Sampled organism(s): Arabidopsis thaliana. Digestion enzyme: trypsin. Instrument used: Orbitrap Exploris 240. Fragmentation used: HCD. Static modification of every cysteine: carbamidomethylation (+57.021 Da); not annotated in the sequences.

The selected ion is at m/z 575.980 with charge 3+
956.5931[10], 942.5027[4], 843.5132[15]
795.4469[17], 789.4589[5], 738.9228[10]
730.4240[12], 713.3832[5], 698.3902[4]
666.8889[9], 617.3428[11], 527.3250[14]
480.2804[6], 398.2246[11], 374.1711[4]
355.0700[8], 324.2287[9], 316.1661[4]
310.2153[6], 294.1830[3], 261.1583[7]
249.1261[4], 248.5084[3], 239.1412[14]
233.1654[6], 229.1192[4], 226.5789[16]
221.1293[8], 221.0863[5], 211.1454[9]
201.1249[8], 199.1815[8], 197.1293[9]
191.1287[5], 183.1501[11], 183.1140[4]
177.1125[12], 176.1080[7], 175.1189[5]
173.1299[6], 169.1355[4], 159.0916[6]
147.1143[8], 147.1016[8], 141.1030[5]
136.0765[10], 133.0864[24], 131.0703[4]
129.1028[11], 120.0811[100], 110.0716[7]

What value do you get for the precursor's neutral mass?
1724.918 Da, which is the difference m/z − 1.00728 multiplied by 3.

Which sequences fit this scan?
EVEELLAFPAFLGYK - confident

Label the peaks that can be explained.
120.0811 [F immonium], 795.4469 [y7], 129.1028 [y1-18], 398.2246 [y7^2+], 136.0765 [Y immonium], 147.1143 [y1], 201.1249 [a2], 480.2804 [y4], 713.3832 [b6], 229.1192 [b2], 316.1661 [int AFP], 698.3902 [y6], 942.5027 [y8]
Probably mixed in: VPLILGIWGGK, 2+, precursor 576.86. Ions: 197.1293 [b2], 261.1583 [y3], 310.2153 [b3], 617.3428 [y6], 730.4240 [y7], 843.5132 [y8], 956.5931 [y9]